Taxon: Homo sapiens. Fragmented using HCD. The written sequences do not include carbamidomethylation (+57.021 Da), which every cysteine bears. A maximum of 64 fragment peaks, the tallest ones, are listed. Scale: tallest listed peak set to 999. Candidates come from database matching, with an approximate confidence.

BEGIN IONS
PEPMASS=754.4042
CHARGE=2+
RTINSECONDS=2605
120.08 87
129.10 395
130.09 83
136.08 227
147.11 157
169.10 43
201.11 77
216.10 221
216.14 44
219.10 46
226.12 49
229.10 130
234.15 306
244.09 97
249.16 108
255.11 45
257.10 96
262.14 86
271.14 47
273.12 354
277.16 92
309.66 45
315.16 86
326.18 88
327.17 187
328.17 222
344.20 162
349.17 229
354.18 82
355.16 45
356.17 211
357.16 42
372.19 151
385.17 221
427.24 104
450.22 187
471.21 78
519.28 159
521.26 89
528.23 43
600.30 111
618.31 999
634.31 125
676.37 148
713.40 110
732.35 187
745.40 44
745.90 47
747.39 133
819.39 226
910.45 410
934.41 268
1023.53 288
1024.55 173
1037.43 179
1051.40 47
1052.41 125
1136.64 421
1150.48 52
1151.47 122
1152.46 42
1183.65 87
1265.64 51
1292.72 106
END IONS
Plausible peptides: {"TNGVLLYLDKEDK": "high, 99%"}
Modifications: none | Chemical formula: C67H110N16O23 | Calculated monoisotopic mass: 1506.7930 Da | Precursor error: +0.6 ppm | Intensity explained: 35% | Protein match: Cerebellin-4 (CBLN4, Q9NTU7) | Residues: 162-174 | Species: Homo sapiens | Residues the ladder does not order: T1-N2, K10-E11
Fragment ions:
- y7, 910.45
- y1-H2O, 129.10
- b3, 273.12
- y8, 1023.53
- imm(Y), 136.08
- b2, 216.10
- a4, 344.20
- y4, 519.28
- y1, 147.11
- b4, 372.19
- y6, 747.39
- y5, 634.31
- y11, 1292.72
- y2, 262.14
- y1-NH3, 130.09
- b4-H2O, 354.18
- internal NGV, 271.14
- prec-NH3++, 745.90
- b3-H2O, 255.11
- b4-NH3, 355.16
- prec-H2O++, 745.40